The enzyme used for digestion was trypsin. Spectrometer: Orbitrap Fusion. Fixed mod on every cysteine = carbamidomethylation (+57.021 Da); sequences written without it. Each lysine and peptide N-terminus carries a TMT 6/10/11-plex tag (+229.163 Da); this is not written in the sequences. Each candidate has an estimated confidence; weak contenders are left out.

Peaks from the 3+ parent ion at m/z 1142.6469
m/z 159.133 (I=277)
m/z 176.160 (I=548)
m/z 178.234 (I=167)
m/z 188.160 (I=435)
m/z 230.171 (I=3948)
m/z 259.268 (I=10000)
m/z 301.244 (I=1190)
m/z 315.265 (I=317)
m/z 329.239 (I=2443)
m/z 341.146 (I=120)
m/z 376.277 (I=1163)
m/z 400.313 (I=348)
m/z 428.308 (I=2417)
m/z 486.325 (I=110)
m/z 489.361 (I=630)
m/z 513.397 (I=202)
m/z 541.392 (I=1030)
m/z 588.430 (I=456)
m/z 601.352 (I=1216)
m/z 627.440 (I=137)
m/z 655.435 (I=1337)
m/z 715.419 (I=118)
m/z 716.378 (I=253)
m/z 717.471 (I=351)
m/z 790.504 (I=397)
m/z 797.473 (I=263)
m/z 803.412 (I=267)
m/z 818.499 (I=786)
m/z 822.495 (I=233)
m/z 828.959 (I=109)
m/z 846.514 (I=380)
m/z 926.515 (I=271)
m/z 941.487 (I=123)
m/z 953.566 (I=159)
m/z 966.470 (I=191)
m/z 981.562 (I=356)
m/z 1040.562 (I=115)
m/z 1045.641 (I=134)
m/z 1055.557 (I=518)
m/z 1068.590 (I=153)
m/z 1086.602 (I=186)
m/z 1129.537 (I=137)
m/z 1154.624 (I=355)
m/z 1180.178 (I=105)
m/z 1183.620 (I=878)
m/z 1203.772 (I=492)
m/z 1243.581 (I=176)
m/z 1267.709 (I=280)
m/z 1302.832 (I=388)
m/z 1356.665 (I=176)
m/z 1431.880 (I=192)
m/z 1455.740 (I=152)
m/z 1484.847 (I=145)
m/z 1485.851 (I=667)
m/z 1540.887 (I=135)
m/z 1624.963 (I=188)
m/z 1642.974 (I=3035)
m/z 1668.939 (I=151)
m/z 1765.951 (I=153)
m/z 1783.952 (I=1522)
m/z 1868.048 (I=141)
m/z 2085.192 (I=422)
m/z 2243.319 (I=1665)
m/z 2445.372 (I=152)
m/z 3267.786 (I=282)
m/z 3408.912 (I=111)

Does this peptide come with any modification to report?
Yes. Reportable: deamidation on N8.

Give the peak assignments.
376.277 → y1
489.361 → y2
588.430 → y3
717.471 → y4
846.514 → y5
1203.772 → y6
1302.832 → y7
1431.880 → y8
1642.974 → y10
2243.319 → y13
2445.372 → y15
329.239 → b1
428.308 → b2
541.392 → b3
655.435 → b4
818.499 → b5
981.562 → b6
1068.590 → b7
1183.620 → b8
1540.887 → b9
1668.939 → b10
1783.952 → b11
1624.963 → y10-H2O
1868.048 → y12-H2O
1765.951 → b11-H2O
301.244 → a1
400.313 → a2
513.397 → a3
627.440 → a4
790.504 → a5
953.566 → a6
341.146 → internal-QDP
486.325 → internal-KQ
601.352 → internal-N[Deamidated]KQ
715.419 → internal-EVKE
716.378 → internal-N[Deamidated]KQD
797.473 → internal-PNEVK
926.515 → internal-PNEVKE
230.171 → cleaved tag

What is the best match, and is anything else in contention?
VVINYYSN[Deamidated]KQDPNEVKEEVIK
Certainty: 99%

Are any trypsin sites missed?
The enzyme failed to cut after K9 and K16, giving a count of 2.

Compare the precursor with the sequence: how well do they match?
Expected m/z 1142.6494; deviation -2.2 ppm.

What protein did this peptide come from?
Glucose 1-dehydrogenase (gdh, P12310), residues 34 to 54.